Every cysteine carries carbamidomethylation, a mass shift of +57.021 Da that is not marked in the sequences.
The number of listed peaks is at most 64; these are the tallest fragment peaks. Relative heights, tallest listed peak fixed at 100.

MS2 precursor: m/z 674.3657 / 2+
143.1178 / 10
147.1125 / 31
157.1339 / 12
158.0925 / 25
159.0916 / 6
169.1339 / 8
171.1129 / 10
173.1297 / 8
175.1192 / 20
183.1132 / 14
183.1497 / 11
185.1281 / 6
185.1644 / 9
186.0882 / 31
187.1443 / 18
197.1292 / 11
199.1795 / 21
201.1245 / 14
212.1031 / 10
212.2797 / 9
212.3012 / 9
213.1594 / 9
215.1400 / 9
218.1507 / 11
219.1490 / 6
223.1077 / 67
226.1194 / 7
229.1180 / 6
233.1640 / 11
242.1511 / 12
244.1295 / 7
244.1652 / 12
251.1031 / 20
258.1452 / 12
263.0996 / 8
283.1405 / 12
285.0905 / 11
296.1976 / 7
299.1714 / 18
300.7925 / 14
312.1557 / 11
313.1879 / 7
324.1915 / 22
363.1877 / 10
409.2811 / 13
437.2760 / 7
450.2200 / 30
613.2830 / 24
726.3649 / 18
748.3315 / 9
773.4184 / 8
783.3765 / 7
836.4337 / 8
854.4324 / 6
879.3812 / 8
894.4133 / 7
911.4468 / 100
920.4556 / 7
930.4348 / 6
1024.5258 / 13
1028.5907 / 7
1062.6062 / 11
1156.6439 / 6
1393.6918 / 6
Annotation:
m/z 147.1125: y1 +K
m/z 363.1877: y3 +TD
m/z 450.2200: y4 +S
m/z 613.2830: y5 +Y
m/z 726.3649: y6 +L
m/z 854.4324: y7 +Q
m/z 911.4468: y8 +G
m/z 1024.5258: y9 +I
m/z 324.1915: b3 +[-17.0265]-QVL
m/z 437.2760: b4 +I
m/z 244.1295: y2-H2O
m/z 894.4133: y8-NH3
m/z 183.1132: a2
m/z 296.1976: a3
m/z 409.2811: a4
m/z 299.1714: internal IGQ
Match: [-17.0265]-QVLIGQLYSTDK (prob. 90%)
PTMs: cyclisation to pyroglutamate on the N-terminus; Formula: C61H98N14O20; Theoretical neutral mass: 1346.7082 Da; Matched intensity: 36%; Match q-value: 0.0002; Protein match: LYR motif containing 4 (Lyrm4, D3ZYM7); Precursor neutral mass: 1346.717 Da

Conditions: The biological material was derived from Rattus norvegicus. Experimental condition: strain: Sprague-Dawley; material: liver; treatment: disulfiram; dose: 100 mg/kg body weight; medium: standard diet; time: 12 weeks. The proteins had been digested by trypsin. Instrument used: Q Exactive. Fragmentation used: HCD.